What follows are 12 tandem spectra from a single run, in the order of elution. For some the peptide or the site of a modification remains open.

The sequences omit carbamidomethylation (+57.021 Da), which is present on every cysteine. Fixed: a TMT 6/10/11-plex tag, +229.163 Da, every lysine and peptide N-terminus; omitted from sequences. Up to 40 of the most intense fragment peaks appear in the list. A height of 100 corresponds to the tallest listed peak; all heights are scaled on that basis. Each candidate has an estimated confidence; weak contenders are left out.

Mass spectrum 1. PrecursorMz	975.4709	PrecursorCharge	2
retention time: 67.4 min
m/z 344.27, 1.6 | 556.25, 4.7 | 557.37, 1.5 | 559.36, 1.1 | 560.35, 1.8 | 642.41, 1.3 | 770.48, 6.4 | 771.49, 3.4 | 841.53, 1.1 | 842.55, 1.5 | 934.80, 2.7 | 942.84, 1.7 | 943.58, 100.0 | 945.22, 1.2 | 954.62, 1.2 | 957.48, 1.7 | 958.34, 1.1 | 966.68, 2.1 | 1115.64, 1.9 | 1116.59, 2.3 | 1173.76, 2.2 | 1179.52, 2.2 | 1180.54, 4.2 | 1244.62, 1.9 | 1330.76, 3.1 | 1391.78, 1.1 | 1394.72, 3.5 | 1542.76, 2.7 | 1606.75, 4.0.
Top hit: NPDVDAICEM(ox)PSLSR selected as M+1, 90%
Theoretical neutral mass: 1947.9233 Da; Precursor neutral mass: 1948.927 Da (M+1 peak)
Matched peaks:
  344.27 b1
  556.25 b3
  557.37 b3 13C
  559.36 y5
  770.48 b5
  771.49 b5 13C
  954.62 b7
  1179.52 y10

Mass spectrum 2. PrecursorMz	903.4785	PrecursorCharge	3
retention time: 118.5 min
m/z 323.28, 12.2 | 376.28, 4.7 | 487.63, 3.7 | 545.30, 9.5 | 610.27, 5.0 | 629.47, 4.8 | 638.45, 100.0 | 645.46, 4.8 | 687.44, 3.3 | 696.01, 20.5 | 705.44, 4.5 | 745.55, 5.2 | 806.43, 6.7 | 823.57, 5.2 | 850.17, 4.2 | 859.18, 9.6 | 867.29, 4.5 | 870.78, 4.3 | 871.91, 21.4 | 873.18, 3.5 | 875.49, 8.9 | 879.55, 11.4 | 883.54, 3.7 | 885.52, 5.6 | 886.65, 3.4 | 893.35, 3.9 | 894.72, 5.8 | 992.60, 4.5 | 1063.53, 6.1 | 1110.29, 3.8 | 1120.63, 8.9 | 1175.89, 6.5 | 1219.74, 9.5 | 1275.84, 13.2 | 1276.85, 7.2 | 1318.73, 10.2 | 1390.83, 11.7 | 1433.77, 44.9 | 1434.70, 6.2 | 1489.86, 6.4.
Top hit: EMGSATSVAGVVN(deam)GESLEDIRK, 98%
Theoretical neutral mass: 2707.4104 Da; Precursor error: +1.2 ppm; Precursor neutral mass: 2707.414 Da
Matched peaks:
  323.28 y3 2+
  376.28 y1
  545.30 y7 2+
  638.45 y9 2+
  645.46 y3
  687.44 b5-H2O
  696.01 y10 2+
  705.44 b5
  745.55 y11 2+
  806.43 b6
  823.57 y13 2+
  850.17 y14-H2O 2+
  859.18 y14 2+
  875.49 b7-H2O
  893.35 b7
  992.60 b8
  1063.53 b9
  1110.29 y20 2+
  1120.63 b10
  1175.89 y21 2+
  1219.74 b11
  1275.84 y9
  1276.85 y9 13C
  1318.73 b12
  1390.83 y10
  1433.77 b13
  1434.70 b13 13C
  1489.86 y11

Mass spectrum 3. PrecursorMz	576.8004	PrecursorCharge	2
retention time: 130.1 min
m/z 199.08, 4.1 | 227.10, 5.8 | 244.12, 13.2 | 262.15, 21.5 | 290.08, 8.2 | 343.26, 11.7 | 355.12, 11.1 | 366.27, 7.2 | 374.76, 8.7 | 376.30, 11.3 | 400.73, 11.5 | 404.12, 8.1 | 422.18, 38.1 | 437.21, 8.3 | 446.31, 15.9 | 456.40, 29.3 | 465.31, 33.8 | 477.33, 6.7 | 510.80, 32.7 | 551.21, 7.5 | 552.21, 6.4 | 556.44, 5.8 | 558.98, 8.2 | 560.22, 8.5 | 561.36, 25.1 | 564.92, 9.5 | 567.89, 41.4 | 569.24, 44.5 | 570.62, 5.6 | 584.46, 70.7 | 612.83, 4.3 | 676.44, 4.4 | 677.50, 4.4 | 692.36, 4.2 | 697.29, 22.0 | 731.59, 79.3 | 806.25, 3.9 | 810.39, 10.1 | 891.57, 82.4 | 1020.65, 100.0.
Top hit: LLQFCEN, 99%
Theoretical neutral mass: 1151.5848 Da; Precursor error: +1.3 ppm; Precursor neutral mass: 1151.586 Da
Matched peaks:
  244.12 y2-H2O
  262.15 y2
  343.26 b1
  404.12 y3-H2O
  422.18 y3
  456.40 b2
  551.21 y4-H2O
  556.44 a3
  567.89 parent-H2O 2+
  569.24 y4
  584.46 b3
  697.29 y5
  731.59 b4
  810.39 y6
  891.57 b5
  1020.65 b6

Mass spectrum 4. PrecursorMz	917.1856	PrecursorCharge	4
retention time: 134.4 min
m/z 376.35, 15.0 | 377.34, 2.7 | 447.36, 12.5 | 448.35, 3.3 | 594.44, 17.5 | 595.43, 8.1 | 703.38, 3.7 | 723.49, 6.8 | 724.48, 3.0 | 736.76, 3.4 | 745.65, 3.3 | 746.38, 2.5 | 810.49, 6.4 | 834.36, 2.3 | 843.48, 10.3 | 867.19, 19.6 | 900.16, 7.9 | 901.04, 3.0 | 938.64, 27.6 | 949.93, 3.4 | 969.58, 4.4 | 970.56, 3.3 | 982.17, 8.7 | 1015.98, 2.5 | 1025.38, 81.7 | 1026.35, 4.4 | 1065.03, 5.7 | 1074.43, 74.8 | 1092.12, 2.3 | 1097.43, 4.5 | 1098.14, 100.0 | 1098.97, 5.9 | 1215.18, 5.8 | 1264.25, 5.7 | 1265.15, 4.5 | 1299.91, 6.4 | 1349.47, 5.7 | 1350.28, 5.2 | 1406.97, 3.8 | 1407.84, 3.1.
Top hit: HSVEVTN(deam)CFSVPHNESEDEVAVDMEFAK, 40% / HSVEVTNCFSVPHN(deam)ESEDEVAVDMEFAK, 35%
Precursor neutral mass: 3664.713 Da
Matched peaks for the first candidate:
  376.35 y1
  377.34 y1 13C
  447.36 y2
  448.35 y2 13C
  594.44 y3
  595.43 y3 13C
  723.49 y4
  724.48 y4 13C
  843.48 b20 3+
  867.19 b21 3+
  969.58 y6
  970.56 y6 13C
  982.17 b24 3+
  1264.25 b20 2+
  1299.91 b21 2+
  1349.47 b22 2+
  1406.97 b23 2+

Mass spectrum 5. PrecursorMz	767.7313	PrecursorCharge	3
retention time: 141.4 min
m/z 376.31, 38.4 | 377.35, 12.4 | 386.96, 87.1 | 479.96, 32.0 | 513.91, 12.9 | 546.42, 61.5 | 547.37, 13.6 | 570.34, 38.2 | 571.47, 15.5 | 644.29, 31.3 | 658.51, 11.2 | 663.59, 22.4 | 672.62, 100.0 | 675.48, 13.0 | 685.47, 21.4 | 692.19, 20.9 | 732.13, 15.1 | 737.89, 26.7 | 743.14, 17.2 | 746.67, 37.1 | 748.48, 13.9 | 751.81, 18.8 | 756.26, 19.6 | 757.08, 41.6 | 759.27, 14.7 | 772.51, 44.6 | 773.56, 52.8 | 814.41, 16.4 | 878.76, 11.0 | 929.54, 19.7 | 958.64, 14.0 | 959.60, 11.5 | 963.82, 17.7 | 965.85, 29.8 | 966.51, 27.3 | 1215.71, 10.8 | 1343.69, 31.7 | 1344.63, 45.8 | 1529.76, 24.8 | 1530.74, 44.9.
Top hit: NLIDEDGNN(deam)QWPEGLK, 45% / NLIDEDGN(deam)NQWPEGLK, 45% / NLIDEDGNNQ(deam)WPEGLK, 10%
Precursor neutral mass: 2300.172 Da
Matched peaks for the first candidate:
  376.31 y1
  377.35 y1 13C
  386.96 y5 2+
  479.96 y6 2+
  546.42 y3
  547.37 y3 13C
  570.34 b3
  571.47 b3 13C
  658.51 y9 2+
  663.59 b10-H2O 2+
  672.62 b10 2+
  675.48 y4
  685.47 b4
  772.51 y5
  878.76 b13 2+
  929.54 b6
  958.64 y6
  963.82 b15 2+
  1215.71 b9
  1343.69 b10
  1529.76 b11

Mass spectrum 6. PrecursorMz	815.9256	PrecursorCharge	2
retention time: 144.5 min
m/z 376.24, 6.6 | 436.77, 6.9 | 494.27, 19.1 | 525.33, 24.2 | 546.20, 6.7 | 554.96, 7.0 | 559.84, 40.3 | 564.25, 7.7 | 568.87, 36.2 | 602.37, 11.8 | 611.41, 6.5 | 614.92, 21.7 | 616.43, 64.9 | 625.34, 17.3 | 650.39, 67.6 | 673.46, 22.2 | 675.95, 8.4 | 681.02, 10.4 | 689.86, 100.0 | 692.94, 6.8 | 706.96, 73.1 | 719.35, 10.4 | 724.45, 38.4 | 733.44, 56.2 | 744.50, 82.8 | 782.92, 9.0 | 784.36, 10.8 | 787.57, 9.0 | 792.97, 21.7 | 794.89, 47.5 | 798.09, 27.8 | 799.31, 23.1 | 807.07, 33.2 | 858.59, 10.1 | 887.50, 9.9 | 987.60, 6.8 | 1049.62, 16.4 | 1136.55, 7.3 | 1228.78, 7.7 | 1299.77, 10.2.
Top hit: VSWAAAPHSIESF, 99%
Theoretical neutral mass: 1629.8354 Da; Precursor error: +0.8 ppm; Precursor neutral mass: 1629.837 Da
Matched peaks:
  525.33 b8 2+
  564.25 y5-H2O
  568.87 b9 2+
  602.37 b3
  625.34 b10 2+
  673.46 b4
  681.02 b11-H2O 2+
  689.86 b11 2+
  719.35 y6
  733.44 b12 2+
  744.50 b5
  807.07 parent-H2O 2+
  887.50 y8
  1049.62 b8
  1136.55 b9

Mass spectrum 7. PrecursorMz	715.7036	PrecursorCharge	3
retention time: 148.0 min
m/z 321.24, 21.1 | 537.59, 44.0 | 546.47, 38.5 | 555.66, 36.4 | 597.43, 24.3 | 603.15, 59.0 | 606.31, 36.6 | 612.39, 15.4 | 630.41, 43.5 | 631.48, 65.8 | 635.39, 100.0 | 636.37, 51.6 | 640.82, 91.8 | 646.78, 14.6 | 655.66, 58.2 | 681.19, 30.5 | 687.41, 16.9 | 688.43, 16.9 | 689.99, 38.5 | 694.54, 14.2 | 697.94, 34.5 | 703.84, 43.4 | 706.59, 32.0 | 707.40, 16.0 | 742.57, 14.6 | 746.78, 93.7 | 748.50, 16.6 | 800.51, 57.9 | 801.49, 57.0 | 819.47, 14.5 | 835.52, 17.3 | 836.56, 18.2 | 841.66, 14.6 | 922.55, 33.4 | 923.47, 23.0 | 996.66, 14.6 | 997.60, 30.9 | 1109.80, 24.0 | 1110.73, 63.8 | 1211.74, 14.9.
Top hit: M(ox)ETVLGQSMSSLPLSYR selected as M+1, 85%
Theoretical neutral mass: 2143.0856 Da; Precursor neutral mass: 2144.089 Da (M+1 peak)
Matched peaks:
  321.24 y2-NH3
  537.59 b8-H2O 2+
  546.47 b8 2+
  635.39 y5
  636.37 y5 13C
  655.66 b10 2+
  689.99 b11-H2O 2+
  706.59 b4
  707.40 b4 13C
  748.50 y6
  819.47 b5
  835.52 y7
  922.55 y8
  923.47 y8 13C

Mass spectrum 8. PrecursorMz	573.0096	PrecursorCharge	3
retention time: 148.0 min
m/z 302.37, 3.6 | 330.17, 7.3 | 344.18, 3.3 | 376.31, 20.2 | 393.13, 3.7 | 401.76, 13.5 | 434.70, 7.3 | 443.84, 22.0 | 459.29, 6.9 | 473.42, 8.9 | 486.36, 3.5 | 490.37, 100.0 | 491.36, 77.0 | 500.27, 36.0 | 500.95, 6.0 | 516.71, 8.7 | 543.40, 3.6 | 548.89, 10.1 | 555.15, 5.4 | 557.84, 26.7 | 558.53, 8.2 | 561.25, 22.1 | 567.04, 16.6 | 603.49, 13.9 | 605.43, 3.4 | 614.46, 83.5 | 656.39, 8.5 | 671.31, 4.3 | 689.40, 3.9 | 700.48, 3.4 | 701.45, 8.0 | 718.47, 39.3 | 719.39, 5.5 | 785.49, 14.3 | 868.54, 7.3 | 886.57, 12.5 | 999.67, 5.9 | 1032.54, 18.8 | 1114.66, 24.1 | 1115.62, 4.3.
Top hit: Q(deam)LALETIDINK, 95%
Theoretical neutral mass: 1716.0075 Da; Precursor error: -0.3 ppm; Precursor neutral mass: 1716.007 Da
Matched peaks:
  302.37 y3 2+
  376.31 y1
  434.70 b6-H2O 2+
  443.84 b6 2+
  473.42 y2-NH3
  490.37 y2
  500.27 b7 2+
  543.40 b3
  548.89 b8-H2O 2+
  557.84 b8 2+
  567.04 parent-H2O 3+
  603.49 y3
  605.43 b9-H2O 2+
  614.46 b9 2+
  656.39 b4
  700.48 y4-H2O
  701.45 y4-NH3
  718.47 y4
  719.39 y4 13C
  785.49 b5
  868.54 b6-H2O
  886.57 b6
  999.67 b7
  1114.66 b8
  1115.62 b8 13C

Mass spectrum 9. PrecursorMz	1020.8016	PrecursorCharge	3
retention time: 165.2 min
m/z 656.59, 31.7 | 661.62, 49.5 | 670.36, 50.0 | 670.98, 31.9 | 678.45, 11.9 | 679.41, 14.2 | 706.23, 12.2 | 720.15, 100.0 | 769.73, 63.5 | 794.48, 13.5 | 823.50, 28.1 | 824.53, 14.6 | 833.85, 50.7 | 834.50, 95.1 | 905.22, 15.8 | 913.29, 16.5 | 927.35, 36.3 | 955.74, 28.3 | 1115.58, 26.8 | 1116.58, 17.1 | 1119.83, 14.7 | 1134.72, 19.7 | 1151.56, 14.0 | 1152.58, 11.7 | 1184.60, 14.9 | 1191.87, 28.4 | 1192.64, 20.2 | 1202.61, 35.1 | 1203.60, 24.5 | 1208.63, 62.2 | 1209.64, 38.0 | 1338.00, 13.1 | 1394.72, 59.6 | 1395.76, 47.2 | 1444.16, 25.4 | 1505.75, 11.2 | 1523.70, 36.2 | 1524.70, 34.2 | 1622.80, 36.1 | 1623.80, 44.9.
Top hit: EYWDYESHVVEWGNQDDYQ(deam)LVR, 70% / EYWDYESHVVEWGN(deam)QDDYQLVR, 15% / EYWDYESHVVEWGNQ(deam)DDYQLVR, 10%
Precursor neutral mass: 3059.383 Da
Matched peaks for the first candidate:
  670.36 b8 2+
  679.41 y5
  720.15 b9 2+
  769.73 b10 2+
  794.48 y6
  823.50 b4
  824.53 b4 13C
  833.85 b11 2+
  927.35 b12 2+
  955.74 b13 2+
  1115.58 b6
  1116.58 b6 13C
  1119.83 y18 2+
  1151.56 y9
  1152.58 y9 13C
  1184.60 b7-H2O
  1191.87 b17 2+
  1202.61 b7
  1203.60 b7 13C
  1208.63 y10
  1209.64 y10 13C
  1338.00 b19 2+
  1394.72 y11
  1395.76 y11 13C
  1505.75 y12-H2O
  1523.70 y12
  1524.70 y12 13C
  1622.80 y13
  1623.80 y13 13C

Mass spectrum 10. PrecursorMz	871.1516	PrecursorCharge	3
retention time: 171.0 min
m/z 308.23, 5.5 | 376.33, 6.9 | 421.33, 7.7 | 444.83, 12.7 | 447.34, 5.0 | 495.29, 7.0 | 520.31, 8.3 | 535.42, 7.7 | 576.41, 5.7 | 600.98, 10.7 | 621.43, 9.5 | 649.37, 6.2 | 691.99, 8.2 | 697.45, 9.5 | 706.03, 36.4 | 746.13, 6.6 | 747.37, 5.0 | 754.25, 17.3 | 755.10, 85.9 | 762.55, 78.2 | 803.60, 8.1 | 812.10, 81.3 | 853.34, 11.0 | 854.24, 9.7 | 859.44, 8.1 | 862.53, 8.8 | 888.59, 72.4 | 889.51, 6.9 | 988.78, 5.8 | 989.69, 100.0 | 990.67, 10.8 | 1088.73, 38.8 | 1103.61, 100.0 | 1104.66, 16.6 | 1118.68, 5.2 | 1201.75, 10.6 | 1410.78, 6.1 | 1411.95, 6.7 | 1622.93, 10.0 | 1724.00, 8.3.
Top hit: AAYPDLENPPLLVTPSQQ(deam)AK, 80% / AAYPDLENPPLLVTPSQ(deam)QAK, 15%
Precursor neutral mass: 2610.433 Da
Matched peaks for the first candidate:
  376.33 y1
  444.83 y6 2+
  447.34 y2
  535.42 b3
  576.41 y3
  600.98 b9 2+
  706.03 b11 2+
  746.13 y12-H2O 2+
  755.10 y12 2+
  762.55 b12 2+
  812.10 y13 2+ or b13 2+
  862.53 b14 2+
  888.59 y6
  889.51 y6 13C
  989.69 y7
  1088.73 y8
  1103.61 b8
  1104.66 b8 13C
  1118.68 b19 2+
  1201.75 y9
  1410.78 b11
  1411.95 y11
  1622.93 y13 or b13
  1724.00 b14

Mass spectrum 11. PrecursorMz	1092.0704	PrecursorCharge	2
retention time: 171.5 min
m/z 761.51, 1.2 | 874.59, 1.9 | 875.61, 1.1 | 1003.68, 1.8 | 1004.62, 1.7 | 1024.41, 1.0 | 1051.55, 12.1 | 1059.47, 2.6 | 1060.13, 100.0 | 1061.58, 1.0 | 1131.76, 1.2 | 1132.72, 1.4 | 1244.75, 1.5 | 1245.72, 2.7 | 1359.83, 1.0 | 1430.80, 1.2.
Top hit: FQQQLEQLNAM(ox)GFLNR selected as M+1, 50% / FQQQLEQLNSMGFINR selected as M+1, 40%
Precursor neutral mass: 2182.126 Da (M+1 peak)
Matched peaks for the first candidate:
  761.51 b4
  874.59 b5
  875.61 b5 13C
  1051.55 y9
  1244.75 b8

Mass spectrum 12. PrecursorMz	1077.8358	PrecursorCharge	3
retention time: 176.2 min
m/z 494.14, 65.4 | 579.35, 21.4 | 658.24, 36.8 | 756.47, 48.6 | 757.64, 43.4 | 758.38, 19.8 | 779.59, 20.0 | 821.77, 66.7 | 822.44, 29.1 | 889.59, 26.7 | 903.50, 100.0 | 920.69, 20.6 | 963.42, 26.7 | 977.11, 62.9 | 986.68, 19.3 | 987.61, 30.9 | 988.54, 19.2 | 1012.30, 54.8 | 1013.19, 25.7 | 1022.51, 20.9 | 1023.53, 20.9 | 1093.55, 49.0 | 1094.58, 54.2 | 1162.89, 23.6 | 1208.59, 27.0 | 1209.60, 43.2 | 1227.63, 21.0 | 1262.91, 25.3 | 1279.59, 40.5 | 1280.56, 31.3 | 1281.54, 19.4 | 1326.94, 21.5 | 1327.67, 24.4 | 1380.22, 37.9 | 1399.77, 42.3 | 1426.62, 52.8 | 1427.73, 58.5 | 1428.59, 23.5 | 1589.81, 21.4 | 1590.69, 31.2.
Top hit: RQ(deam)DLEDSLQAQQYFADANEAESWMR, 40% / RQDLEDSLQ(deam)AQQYFADANEAESWMR, 30% / RQDLEDSLQAQ(deam)QYFADANEAESWMR, 10% / RQDLEDSLQAQQ(deam)YFADANEAESWMR, 10%
Precursor neutral mass: 3230.486 Da
Matched peaks for the first candidate:
  579.35 y4
  758.38 b11 2+
  779.59 y6
  821.77 b12 2+
  903.50 b13 2+
  977.11 b14 2+
  987.61 b6
  988.54 b6 13C
  1022.51 y8
  1093.55 y9
  1162.89 b18 2+
  1208.59 y10
  1262.91 b20 2+
  1279.59 y11
  1280.56 y11 13C
  1326.94 b21 2+
  1426.62 y12
  1427.73 y12 13C
  1589.81 y13

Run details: In terms of species, the sample is from Homo sapiens. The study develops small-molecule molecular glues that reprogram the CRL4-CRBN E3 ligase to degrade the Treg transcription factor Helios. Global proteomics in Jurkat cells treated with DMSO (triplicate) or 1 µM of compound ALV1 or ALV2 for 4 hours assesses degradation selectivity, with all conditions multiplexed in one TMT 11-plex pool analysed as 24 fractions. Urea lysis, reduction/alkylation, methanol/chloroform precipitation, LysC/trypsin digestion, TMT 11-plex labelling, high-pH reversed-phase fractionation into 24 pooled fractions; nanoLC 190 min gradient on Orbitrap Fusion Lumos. Conditions of this sample: run type: fraction series; strain: Jurkat; material: cells; health: T-cell acute lymphoblastic leukemia cell line; time: 4 hours; tmt channels: vehicle (DMSO) x3, ALV1 1 µM, ALV2 1 µM; fraction: 15. Peptides were generated by digestion with trypsin. Peptides were fragmented with CID and the spectra were recorded on Orbitrap Fusion Lumos. Fragments were measured at unit resolution, so match them within 0.5 m/z.